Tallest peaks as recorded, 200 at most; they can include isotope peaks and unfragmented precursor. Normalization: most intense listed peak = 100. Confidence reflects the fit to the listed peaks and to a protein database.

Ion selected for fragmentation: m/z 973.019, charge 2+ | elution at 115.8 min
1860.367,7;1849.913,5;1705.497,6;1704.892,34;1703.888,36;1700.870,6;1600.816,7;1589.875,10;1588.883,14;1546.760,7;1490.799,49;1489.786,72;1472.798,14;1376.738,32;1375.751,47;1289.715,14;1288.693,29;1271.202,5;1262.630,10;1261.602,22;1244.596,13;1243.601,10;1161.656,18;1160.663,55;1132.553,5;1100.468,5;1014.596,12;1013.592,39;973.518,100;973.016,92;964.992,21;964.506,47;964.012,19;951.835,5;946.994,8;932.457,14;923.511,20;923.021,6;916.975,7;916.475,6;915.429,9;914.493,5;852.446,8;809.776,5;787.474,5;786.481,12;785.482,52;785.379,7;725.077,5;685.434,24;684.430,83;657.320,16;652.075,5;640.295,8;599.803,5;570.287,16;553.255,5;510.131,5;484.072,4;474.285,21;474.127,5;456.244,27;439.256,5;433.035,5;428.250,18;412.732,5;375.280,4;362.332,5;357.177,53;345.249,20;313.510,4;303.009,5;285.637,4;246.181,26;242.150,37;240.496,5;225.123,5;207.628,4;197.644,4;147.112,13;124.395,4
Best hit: LQDVNSQFK(succ)TPIEVVK
Probability: 0.99
Alternative assignments: none close
Modifications: succinylation on K9
Theoretical neutral mass: 1944.0204 Da
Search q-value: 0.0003
Protein match: Mitochondrial 2-oxodicarboxylate carrier 1 (ODC1, Q03028)
Residues: 150-165
Organism: Saccharomyces cerevisiae
Order taken from the database: P11-I12
Assigned peaks:
y(1)	147.112
y(2)	246.181
y(3)	345.249
y(4)	474.285
y(6)	684.430
y(7)	785.482
y(8)	1013.592
y(9)	1160.663
y(11)	1375.751
y(12)	1489.786
y(13)	1588.883
y(14)	1703.888
y(14)^2+	852.446
y(15)^2+	916.475
b(2)	242.150
b(3)	357.177
b(4)	456.244
b(5)	570.287
b(6)	657.320
b(7)	785.379
b(8)	932.457
b(10)	1261.602
b(2)-NH3	225.123
b(5)-NH3	553.255
b(6)-NH3	640.295
b(8)-NH3	915.429
b(10)-H2O	1243.601
b(10)-NH3	1244.596
a(4)	428.250
precursor-H2O^2+	964.012
precursor-NH3^2+	964.506
precursor^2+	973.016
int(PIEV)	439.256
y(6) M+1	685.434
y(7) M+1	786.481
y(15)^2+ M+1	916.975
precursor^2+ M+1	973.518
y(8) M+1	1014.596
y(12) M+1	1490.799
y(13) M+1	1589.875
y(14) M+1	1704.892

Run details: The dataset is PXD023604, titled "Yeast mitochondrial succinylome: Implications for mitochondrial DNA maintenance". The sample was sourced from Saccharomyces cerevisiae. The study maps lysine succinylation of proteins in purified mitochondria of Saccharomyces cerevisiae. Mitoplasts from wild type and an LSC1 deletion strain (succinyl-CoA ligase subunit) were analysed in biological triplicates, with anti-succinyllysine enrichment and a protein background aliquot. Recorded for this sample: material: mitochondria (mitoplasts); genotype: wild type; extract: anti-succinyllysine enrichment. Digested with trypsin. How were the spectra acquired? On LTQ Orbitrap Elite, using HCD.